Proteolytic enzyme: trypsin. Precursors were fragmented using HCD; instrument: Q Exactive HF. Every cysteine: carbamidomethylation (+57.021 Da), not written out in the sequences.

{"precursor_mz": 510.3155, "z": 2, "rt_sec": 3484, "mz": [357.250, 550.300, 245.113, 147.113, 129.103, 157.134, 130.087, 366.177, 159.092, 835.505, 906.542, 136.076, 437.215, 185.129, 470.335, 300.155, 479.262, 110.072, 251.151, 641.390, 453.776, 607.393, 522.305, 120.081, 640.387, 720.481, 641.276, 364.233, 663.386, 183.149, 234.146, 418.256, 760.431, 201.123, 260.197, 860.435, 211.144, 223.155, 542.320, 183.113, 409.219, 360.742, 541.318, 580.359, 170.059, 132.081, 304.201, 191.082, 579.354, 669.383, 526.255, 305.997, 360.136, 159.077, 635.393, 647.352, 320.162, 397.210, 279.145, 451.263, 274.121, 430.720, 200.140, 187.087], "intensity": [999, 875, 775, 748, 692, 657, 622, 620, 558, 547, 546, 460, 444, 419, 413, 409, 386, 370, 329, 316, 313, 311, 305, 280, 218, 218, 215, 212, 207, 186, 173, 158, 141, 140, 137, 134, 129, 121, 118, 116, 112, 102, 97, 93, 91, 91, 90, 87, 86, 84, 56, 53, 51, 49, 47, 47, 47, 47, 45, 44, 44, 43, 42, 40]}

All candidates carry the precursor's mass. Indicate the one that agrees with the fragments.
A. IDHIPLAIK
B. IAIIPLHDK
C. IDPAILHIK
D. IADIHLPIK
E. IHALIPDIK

D fits best.

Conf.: near certain
Ions assigned:
357.250: y3
550.300: b5
147.113: y1
129.103: y1-H2O
157.134: a2
130.087: y1-NH3
366.177: internal DIH
835.505: y7
906.542: y8
437.215: internal ADIH
185.129: b2
470.335: y4
300.155: b3
479.262: internal DIHL
110.072: immonium H
251.151: internal IH
453.776: y8++
607.393: y5
522.305: a5
720.481: y6
364.233: internal IHL
663.386: b6
183.149: internal LP-CO
418.256: y7++
760.431: b7
260.197: y2
211.144: internal LP
223.155: internal IH-CO
360.742: y6++
304.201: y5++
635.393: a6